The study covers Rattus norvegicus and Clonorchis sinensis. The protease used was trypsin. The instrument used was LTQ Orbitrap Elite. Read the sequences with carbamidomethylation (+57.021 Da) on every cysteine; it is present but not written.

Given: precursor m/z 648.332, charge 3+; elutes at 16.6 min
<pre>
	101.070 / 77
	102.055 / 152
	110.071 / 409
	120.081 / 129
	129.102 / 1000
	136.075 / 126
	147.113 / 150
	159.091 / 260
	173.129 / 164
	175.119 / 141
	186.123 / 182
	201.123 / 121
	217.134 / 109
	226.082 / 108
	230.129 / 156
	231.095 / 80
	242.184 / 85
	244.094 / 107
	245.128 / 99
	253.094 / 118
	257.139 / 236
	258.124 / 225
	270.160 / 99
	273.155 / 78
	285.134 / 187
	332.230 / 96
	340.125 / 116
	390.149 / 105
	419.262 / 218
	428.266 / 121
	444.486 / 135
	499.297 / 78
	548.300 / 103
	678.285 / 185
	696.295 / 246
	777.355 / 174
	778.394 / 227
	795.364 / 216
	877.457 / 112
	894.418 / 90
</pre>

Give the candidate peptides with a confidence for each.
ENLSHDVVATVETESGKK - 0.99

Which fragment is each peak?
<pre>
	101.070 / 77 n/a
	102.055 / 152 a1
	110.071 / 409 immonium H
	120.081 / 129 n/a
	129.102 / 1000 y1-H2O
	136.075 / 126 n/a
	147.113 / 150 y1
	159.091 / 260 n/a
	173.129 / 164 n/a
	175.119 / 141 n/a
	186.123 / 182 n/a
	201.123 / 121 n/a
	217.134 / 109 n/a
	226.082 / 108 b2-H2O
	230.129 / 156 n/a
	231.095 / 80 n/a
	242.184 / 85 n/a
	244.094 / 107 b2
	245.128 / 99 n/a
	253.094 / 118 n/a
	257.139 / 236 n/a
	258.124 / 225 n/a
	270.160 / 99 n/a
	273.155 / 78 int SGK
	285.134 / 187 n/a
	332.230 / 96 y3
	340.125 / 116 int SHD
	390.149 / 105 n/a
	419.262 / 218 y4
	428.266 / 121 n/a
	444.486 / 135 n/a
	499.297 / 78 n/a
	548.300 / 103 y5
	678.285 / 185 b6-H2O
	696.295 / 246 b6
	777.355 / 174 b7-H2O
	778.394 / 227 y7
	795.364 / 216 b7
	877.457 / 112 y8
	894.418 / 90 n/a
</pre>

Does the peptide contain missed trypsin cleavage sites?
Uncut after K17; total 1.

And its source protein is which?
Voltage-dependent anion channel protein 2 (CLF_102045, H2KPI5, Clonorchis sinensis), residues 90 to 107.